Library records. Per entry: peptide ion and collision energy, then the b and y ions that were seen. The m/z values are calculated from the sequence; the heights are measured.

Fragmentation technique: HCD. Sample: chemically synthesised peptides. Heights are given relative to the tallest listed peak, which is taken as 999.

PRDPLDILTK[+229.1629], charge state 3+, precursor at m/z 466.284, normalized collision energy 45
185.0977 100 b3(2+)
233.6241 40 b4(2+)
254.1611 220 b2
347.6796 50 b6(2+)
369.1881 470 b3
376.2757 410 y1
466.2408 120 b4
477.3234 749 y2
579.3250 90 b5
590.4075 150 y3
694.3519 999 b6
807.4359 40 b7

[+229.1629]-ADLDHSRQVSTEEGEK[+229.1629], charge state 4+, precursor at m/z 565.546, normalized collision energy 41
301.2073 60 b1
342.1840 40 b7(3+)
376.2757 999 y1
384.8701 180 b8(3+)
391.2057 70 b5(2+)
416.2343 430 b2
417.8929 70 b9(3+)
434.7217 20 b6(2+)
446.9036 70 b10(3+)
480.5862 10 b11(3+)
504.7560 60 y7(2+)
505.3183 280 y2
512.7723 240 b7(2+)
529.3184 80 b3
554.2902 40 y8(2+)
562.3398 859 y3
576.8016 280 b8(2+)
618.3195 30 y9(2+)
626.3358 160 b9(2+)
644.3453 699 b4
669.8518 170 b10(2+)
691.3824 320 y4
696.3701 30 y10(2+)
720.3757 110 b11(2+)
739.8860 30 y11(2+)
781.4042 50 b5
784.8970 160 b12(2+)
808.4155 10 y12(2+)
820.4250 50 y5
849.4182 40 b13(2+)
868.4362 20 b6
877.9290 20 b14(2+)
921.4727 20 y6
1008.5047 10 y7

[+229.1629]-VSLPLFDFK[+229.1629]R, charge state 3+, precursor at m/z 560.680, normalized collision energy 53
175.1190 629 y1
266.6920 20 y2(2+)
329.2386 509 b1
340.2263 160 y3(2+)
397.7397 10 y4(2+)
416.2707 999 b2
529.3547 599 b3
532.3768 20 y2
576.3423 40 y7(2+)
626.4075 40 b4
679.4453 90 y3
739.4915 30 b5
794.4722 20 y4
941.5406 20 y5
1001.5869 10 b7
1054.6246 10 y6
1151.6775 30 y7
1351.7936 10 y9

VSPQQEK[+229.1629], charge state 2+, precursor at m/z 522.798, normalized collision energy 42
187.1077 30 b2
376.2757 689 y1
381.2214 40 y4(2+)
429.7478 210 y5(2+)
505.3183 659 y2
633.3769 999 y3
761.4355 230 y4
858.4882 90 y5

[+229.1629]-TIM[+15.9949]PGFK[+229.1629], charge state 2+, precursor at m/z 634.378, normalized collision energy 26
331.2179 380 b1
376.2757 220 y1
412.7305 30 y5(2+)
444.3019 470 b2
523.3442 50 y2
580.3656 140 y3
591.3373 490 b3
677.4184 999 y4
745.4116 40 b5
824.4538 250 y5
892.4800 80 b6
937.5378 130 y6

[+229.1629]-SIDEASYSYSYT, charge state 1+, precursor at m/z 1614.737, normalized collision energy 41
317.2022 440 b1
430.2863 150 b2
545.3132 999 b3
674.3558 529 b4
745.3929 290 b5
832.4250 160 b6
1082.5204 40 b8

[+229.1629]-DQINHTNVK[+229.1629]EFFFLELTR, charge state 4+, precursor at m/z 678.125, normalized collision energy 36
175.1190 270 y1
276.1666 40 y2
345.1971 170 b1
389.2507 160 y3
419.2245 300 b5(2+)
469.7483 210 b6(2+)
473.2557 430 b2
503.6244 90 b9(3+)
518.2933 190 y4
526.7698 110 b7(2+)
546.6385 150 b10(3+)
576.3040 60 b8(2+)
586.3398 400 b3
595.6614 140 b11(3+)
631.3774 230 y5
644.6842 130 b12(3+)
670.7052 40 y14(3+)
693.7070 70 b13(3+)
700.3827 999 b4
774.4159 50 b15(3+)
778.4457 310 y6
779.9452 340 y10(2+)
819.4542 40 b10(2+)
829.4794 240 y11(2+)
837.4417 80 b5
845.7931 90 b17(3+)
886.5009 689 y12(2+)
892.9884 70 b11(2+)
925.5142 270 y7
937.0247 789 y13(2+)
1005.5541 130 y14(2+)
1062.5756 50 y15(2+)
1072.5826 170 y8
1096.5989 30 b14(2+)
1201.6252 150 y9

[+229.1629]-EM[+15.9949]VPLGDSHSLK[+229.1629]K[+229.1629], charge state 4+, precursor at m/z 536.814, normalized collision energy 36
357.5744 150 y5(3+)
359.2128 140 b1
367.2704 80 y2(2+)
376.2757 110 y1
386.5851 150 y6(3+)
423.8125 200 y3(2+)
424.9274 30 y7(3+)
443.9345 80 y8(3+)
467.3285 929 y4(2+)
481.6292 50 y9(3+)
506.2482 480 b2
513.9802 170 y10(3+)
535.8580 360 y5(2+)
579.3740 420 y6(2+)
605.3166 779 b3
636.8875 190 y7(2+)
665.3982 999 y8(2+)
721.9402 320 y9(2+)
733.5336 30 y2
770.4666 330 y10(2+)
815.4534 40 b5
846.6177 20 y3
872.4749 20 b6
933.6497 40 y4
987.5018 90 b7
1074.5339 50 b8